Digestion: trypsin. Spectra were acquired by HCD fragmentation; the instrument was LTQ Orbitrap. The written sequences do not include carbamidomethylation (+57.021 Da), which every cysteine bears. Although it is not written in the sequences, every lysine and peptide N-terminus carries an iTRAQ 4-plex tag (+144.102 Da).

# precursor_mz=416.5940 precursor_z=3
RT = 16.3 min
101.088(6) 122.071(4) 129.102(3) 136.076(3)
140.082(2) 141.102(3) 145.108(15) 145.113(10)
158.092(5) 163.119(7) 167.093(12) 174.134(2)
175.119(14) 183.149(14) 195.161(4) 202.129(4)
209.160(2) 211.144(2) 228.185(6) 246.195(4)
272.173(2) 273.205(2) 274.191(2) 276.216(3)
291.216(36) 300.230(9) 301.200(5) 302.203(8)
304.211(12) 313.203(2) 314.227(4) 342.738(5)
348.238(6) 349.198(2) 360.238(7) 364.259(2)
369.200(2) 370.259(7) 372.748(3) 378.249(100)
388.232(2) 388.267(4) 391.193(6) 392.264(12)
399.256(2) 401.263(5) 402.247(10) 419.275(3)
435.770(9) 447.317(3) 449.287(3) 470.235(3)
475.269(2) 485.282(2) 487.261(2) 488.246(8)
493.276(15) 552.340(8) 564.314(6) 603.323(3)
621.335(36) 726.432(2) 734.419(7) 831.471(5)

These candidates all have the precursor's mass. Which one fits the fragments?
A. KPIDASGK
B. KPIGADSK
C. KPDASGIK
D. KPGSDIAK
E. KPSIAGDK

KPIGADSK, option B. Totals of matched b and y ions: 7 for A, 11 for B, 4 for C, 4 for D and 5 for E.

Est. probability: 0.99
What each peak is:
291.216	y1 +K
378.249	y2 +S
493.276	y3 +D
564.314	y4 +A
621.335	y5 +G
734.419	y6 +I
831.471	y7 +P
209.160	b1^2 +K
314.227	b3^2 +PI
342.738	b4^2 +G
435.770	b6^2 +AD
273.205	y1-H2O
274.191	y1-NH3
360.238	y2-H2O
475.269	y3-H2O
603.323	y5-H2O
183.149	int. PI-CO
211.144	int. PI